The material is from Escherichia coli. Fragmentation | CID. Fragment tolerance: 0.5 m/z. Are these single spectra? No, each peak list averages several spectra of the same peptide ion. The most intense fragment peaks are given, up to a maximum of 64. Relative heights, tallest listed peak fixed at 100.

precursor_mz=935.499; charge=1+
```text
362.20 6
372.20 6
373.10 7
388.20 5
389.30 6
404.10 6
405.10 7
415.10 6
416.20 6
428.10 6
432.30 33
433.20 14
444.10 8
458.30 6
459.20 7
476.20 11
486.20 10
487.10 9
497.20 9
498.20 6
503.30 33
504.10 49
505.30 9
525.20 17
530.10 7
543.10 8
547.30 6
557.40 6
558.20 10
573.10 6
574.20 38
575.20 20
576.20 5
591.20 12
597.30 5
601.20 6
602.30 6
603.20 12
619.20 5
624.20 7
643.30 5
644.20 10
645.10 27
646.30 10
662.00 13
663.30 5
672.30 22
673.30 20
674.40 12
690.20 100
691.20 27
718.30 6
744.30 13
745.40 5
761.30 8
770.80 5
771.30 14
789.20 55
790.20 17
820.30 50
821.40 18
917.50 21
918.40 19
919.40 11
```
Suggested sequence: DFVAAWVK
Confidence: secure
Other candidates: none
PTMs: none
Chemical formula: C46H66N10O11
Monoisotopic mass: 934.4913 Da
Matched intensity: 53%
Bonds covered: 6 of 7
Source protein: Catalase-peroxidase (katG, P13029)
Species: Escherichia coli
Order not fixed by the main ion series: F2-V3
Assigned peaks:
  432.30 y3
  476.20 a5
  486.20 b5-H2O or y4-NH3
  503.30 y4
  504.10 b5
  505.30 b5 isotope
  574.20 y5
  672.30 b6-H2O
  690.20 b6
  691.20 b6 isotope
  761.30 a7
  771.30 b7-H2O
  789.20 b7
  790.20 b7 isotope
  820.30 y7
  821.40 y7 isotope